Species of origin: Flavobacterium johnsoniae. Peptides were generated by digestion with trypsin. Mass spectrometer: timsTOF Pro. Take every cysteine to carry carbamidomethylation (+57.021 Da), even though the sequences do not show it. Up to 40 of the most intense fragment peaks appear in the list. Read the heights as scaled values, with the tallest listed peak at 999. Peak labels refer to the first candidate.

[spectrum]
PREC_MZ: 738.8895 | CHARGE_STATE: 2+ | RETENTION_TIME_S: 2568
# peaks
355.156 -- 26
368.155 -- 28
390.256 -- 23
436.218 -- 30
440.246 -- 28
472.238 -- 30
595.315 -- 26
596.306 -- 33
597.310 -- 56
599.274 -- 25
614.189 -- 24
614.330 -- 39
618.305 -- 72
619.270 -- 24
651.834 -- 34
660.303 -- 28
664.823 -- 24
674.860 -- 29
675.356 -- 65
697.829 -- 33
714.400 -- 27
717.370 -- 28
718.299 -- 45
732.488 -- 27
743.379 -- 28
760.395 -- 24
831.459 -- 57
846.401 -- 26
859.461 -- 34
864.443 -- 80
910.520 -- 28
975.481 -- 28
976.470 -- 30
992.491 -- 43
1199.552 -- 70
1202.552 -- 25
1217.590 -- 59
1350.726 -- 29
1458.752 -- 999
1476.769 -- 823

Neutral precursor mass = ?
The m/z less the proton mass (1.00728), all multiplied by 2, is 1475.764 Da.

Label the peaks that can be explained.
y5 at 618.305, y6 at 717.370, y7 at 864.443, y8 at 992.491, y11^2+ at 674.860, b6 at 760.395, b7 at 859.461, b10 at 1217.590, y8-NH3 at 975.481, b3-NH3 at 355.156, b5-H2O at 595.315, b5-NH3 at 596.306, b6-NH3 at 743.379, b10-H2O at 1199.552, precursor at 1476.769

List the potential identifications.
QKDLQFVNEDLK
Posterior probability: 0.99
Other candidates: n/a

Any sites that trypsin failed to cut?
1 missed, following K2.